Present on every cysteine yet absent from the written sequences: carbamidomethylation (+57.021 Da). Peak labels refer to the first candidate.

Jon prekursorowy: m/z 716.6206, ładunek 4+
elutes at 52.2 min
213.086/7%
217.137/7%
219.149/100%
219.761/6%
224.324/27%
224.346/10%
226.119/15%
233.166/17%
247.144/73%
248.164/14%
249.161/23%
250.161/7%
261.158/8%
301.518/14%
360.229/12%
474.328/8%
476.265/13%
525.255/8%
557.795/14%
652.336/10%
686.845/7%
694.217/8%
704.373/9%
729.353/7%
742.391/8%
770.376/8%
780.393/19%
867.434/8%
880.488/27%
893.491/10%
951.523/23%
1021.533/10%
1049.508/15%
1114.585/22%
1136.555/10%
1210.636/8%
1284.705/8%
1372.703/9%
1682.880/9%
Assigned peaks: 248.16: y2 +TK; 474.33: y4 +II; 880.49: y8; 951.52: y9 +A; 476.27: y9++; 1114.59: y10 +Y; 557.80: y10++; 1284.71: y12 +GL; 704.37: y20+++; 247.14: b2 +VF; 360.23: b3 +L; 1210.64: y11-NH3; 219.15: a2; 226.12: internal AGP; 233.17: internal FL-CO; 261.16: internal FL
Sequence: VFLYDDGQDKPLTSGLYAGPHDIITK 90%
Modifications: none
Formula: C131H199N31O41
Calculated monoisotopic mass: 2862.4440 Da
Matched intensity: 60%
Bond coverage: 9 of 25
Observed mass: 2862.453 Da
Order not fixed by the main ion series: V1-F2, Y4-D6, G7-S14, G15-L16, G19-D22, T25-K26

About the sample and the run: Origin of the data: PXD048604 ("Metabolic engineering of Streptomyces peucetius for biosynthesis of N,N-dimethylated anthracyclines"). Species sampled: Streptomyces peucetius subsp. caesius. The proteins underwent trypsin digestion. The instrument was Q Exactive HF, and the fragmentation method was HCD.